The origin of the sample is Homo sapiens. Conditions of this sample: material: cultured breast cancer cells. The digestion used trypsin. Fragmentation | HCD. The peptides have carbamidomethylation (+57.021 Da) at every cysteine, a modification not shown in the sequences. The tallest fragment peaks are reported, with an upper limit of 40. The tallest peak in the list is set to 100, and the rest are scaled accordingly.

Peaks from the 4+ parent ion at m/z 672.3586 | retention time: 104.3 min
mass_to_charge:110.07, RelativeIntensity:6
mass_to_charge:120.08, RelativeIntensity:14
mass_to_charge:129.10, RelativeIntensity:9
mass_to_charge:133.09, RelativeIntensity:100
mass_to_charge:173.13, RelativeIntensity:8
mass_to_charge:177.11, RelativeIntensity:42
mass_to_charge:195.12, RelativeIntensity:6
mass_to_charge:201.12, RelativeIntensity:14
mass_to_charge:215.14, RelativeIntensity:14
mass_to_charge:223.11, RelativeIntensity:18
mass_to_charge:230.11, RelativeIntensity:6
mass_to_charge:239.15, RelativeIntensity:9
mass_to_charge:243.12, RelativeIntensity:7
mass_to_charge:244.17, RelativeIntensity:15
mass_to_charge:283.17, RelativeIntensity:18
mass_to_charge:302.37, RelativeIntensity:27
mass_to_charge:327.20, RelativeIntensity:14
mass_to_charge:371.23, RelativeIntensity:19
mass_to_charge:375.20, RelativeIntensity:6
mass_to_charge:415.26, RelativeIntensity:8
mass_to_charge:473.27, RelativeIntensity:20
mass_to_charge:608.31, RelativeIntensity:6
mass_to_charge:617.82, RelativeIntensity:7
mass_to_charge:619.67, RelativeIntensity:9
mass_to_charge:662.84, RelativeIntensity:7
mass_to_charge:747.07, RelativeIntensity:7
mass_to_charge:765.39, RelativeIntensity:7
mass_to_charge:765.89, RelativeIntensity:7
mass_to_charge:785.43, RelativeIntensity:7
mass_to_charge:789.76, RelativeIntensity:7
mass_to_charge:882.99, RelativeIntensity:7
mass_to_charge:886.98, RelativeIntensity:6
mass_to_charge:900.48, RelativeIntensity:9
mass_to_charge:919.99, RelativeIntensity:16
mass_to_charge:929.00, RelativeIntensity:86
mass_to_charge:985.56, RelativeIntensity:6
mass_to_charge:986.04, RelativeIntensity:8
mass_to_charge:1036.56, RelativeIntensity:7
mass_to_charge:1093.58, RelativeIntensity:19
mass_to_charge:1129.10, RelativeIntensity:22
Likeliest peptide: ISTQADTIGTETLERLFLSHPQTK (confidence 90%)
Modified residues: none
Chemical formula: C117H192N32O40
Theoretical neutral mass: 2685.3974 Da
Precursor mass error: +3.0 ppm
Explained intensity: 38%
Protein's organism: Homo sapiens
Labelled peaks:
110.07 Imm-H
120.08 Imm-F
129.10 y1-H2O
173.13 a2
201.12 b2
473.27 y4
619.67 y16+++
785.43 y13++
900.48 y15++
919.99 y16-H2O++
929.00 y16++
1093.58 y19++
1129.10 y20++